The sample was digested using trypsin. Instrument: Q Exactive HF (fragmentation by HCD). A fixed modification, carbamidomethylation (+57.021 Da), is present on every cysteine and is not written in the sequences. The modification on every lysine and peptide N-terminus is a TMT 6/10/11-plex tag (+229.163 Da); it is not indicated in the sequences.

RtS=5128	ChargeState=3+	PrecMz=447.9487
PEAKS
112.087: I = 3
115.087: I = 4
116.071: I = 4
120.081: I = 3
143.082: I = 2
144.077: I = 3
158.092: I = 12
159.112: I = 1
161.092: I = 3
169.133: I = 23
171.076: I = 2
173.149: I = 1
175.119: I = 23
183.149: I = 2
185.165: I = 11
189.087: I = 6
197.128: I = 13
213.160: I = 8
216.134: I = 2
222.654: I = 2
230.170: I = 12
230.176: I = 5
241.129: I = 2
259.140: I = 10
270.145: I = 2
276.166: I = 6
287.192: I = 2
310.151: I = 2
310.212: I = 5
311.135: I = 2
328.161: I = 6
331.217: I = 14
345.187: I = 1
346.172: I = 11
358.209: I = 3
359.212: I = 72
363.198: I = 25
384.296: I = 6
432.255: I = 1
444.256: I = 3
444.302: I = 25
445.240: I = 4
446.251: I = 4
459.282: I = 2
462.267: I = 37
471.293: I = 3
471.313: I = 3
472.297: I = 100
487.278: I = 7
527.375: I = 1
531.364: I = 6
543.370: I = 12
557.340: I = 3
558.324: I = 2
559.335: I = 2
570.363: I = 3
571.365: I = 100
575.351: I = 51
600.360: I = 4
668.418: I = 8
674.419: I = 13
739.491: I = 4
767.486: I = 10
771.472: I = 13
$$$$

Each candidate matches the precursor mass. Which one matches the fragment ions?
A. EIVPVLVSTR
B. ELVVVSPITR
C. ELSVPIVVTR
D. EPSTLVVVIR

(A)

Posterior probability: 0.99
Identified fragments: 112.087 is imm. R-NH3; 158.092 is y1-NH3; 161.092 is int(ST-CO); 169.133 is int(VP-CO); 171.076 is int(ST-H2O); 175.119 is y1; 185.165 is int(IV-CO); 189.087 is int(ST); 197.128 is int(VP); 213.160 is int(IV); 230.170 is tag ion; 259.140 is y2-NH3; 276.166 is y2; 310.212 is int(IVP); 331.217 is a1; 345.187 is y3-H2O; 346.172 is y3-NH3; 359.212 is b1; 363.198 is y3; 444.256 is y4-H2O; 444.302 is a2; 445.240 is y4-NH3; 462.267 is y4; 472.297 is b2; 543.370 is a3; 557.340 is y5-H2O; 558.324 is y5-NH3; 571.365 is b3; 575.351 is y5; 668.418 is b4; 674.419 is y6; 739.491 is a5; 767.486 is b5; 771.472 is y7